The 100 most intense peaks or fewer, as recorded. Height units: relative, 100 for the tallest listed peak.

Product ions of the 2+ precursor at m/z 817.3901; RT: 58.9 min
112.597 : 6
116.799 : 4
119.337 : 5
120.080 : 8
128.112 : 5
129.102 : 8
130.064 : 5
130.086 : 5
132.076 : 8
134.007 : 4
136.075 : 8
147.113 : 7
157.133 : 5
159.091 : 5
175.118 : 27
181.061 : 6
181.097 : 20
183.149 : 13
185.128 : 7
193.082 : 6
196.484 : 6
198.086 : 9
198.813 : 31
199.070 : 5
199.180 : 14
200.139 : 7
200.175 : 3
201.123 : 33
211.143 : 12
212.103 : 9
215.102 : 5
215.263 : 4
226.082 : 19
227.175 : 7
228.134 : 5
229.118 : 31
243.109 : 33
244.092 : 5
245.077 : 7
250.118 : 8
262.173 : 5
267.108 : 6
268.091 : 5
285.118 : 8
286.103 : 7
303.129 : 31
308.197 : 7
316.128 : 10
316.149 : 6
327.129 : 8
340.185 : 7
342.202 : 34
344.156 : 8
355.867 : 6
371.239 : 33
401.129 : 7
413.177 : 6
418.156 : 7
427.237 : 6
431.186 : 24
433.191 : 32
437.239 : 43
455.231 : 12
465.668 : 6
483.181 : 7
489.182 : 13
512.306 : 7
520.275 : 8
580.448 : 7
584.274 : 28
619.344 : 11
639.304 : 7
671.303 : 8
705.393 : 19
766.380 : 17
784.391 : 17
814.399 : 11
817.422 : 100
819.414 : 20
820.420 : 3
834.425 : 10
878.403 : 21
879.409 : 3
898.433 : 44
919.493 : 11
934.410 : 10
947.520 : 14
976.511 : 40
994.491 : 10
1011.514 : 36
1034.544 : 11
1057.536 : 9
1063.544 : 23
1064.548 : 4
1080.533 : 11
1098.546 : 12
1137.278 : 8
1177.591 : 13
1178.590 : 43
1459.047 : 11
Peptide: M[Oxidation]PPLESLNLSTNQSS
ID confidence: confident
Close rivals: -
Bonds covered: 8 of 14; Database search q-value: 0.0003; Organism: Schistosoma mansoni; Precursor neutral mass: 1632.766 Da; Order not fixed by the main ion series: M1-L4, T11-Q13
Peak annotations:
b2-CH4SO 181.097
y2 193.082
y3-H2O 303.129
y4-NH3 418.156
a4 427.237
b4 455.231
b5-CH4SO 520.275
b5 584.274
b6 671.303
b7-H2O 766.380
b7 784.391
b8 898.433
b9-CH4SO 947.520
b9-NH3 994.491
b9 1011.514
b10-CH4SO 1034.544
b10-H2O 1080.533
b10 1098.546

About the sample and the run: The biological material was derived from Schistosoma mansoni. The sample: material: esophageal fragment of adult worm; time: adult, 45 days after mouse infection. Proteins were subjected to digestion with trypsin. Instrument = Q Exactive HF.